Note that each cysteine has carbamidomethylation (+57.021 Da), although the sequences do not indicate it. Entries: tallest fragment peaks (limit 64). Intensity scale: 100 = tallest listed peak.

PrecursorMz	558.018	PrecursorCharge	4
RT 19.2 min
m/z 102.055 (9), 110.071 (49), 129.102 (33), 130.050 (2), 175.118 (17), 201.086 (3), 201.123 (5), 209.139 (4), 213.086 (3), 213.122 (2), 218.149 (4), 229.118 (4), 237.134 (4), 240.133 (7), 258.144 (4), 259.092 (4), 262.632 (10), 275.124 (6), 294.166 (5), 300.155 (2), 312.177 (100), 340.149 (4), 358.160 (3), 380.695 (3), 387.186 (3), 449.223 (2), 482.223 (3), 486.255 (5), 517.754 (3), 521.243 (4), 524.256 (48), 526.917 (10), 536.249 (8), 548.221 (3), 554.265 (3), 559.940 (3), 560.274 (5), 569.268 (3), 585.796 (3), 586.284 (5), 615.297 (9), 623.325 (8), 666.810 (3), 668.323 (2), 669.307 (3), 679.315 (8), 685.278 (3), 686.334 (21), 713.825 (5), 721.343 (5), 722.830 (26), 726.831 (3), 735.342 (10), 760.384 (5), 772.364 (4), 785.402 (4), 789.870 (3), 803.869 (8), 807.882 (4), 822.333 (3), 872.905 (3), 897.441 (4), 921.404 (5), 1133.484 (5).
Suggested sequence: KEEVEAVSGEHHHHVPDHR
ID confidence: 99%
Alternatives: none
Theoretical neutral mass: 2228.0471 Da; Source protein: Sarcoplasmic reticulum histidine-rich calcium-binding protein (HRC, P23327); Position in protein: 326-344; Protein's organism: Homo sapiens
Explained peaks: [(312.177, "y2"), (110.071, "imm. H"), (524.256, "y4"), (722.830, "y12^2"), (686.334, "b6"), (175.118, "y1"), (735.342, "b13^2"), (262.632, "y4^2"), (615.297, "b5"), (102.055, "imm. E"), (623.325, "y5"), (536.249, "b14^3"), (679.315, "y11^2"), (803.869, "b14^2"), (240.133, "b2-H2O"), (275.124, "internal HH"), (713.825, "y12-H2O^2"), (486.255, "b4"), (760.384, "y6"), (586.284, "y9^2"), (201.123, "internal EV-CO"), (294.166, "y2-H2O"), (237.134, "internal HV"), (785.402, "b7"), (209.139, "internal HV-CO"), (521.243, "b10-NH3^2"), (897.441, "y7"), (772.364, "y13^2"), (259.092, "internal EE"), (229.118, "internal EV"), (807.882, "y14^2"), (340.149, "internal EEV-H2O"), (258.144, "b2"), (669.307, "b6-NH3"), (482.223, "y12^3"), (666.810, "b12^2"), (358.160, "internal EEV"), (380.695, "y6^2"), (387.186, "b3"), (569.268, "b15^3"), (517.754, "y8^2"), (201.086, "internal EA"), (726.831, "b13-NH3^2"), (213.086, "internal PD"), (668.323, "b6-H2O"), (449.223, "y7^2"), (300.155, "internal VEA")]

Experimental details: Sample from Homo sapiens. The sample: method: strong cation exchange fractionation; extract: strong cation exchange peptide fraction; fraction: SCX fraction X. Peptides were generated by digestion with trypsin. Ion dissociation was performed by HCD.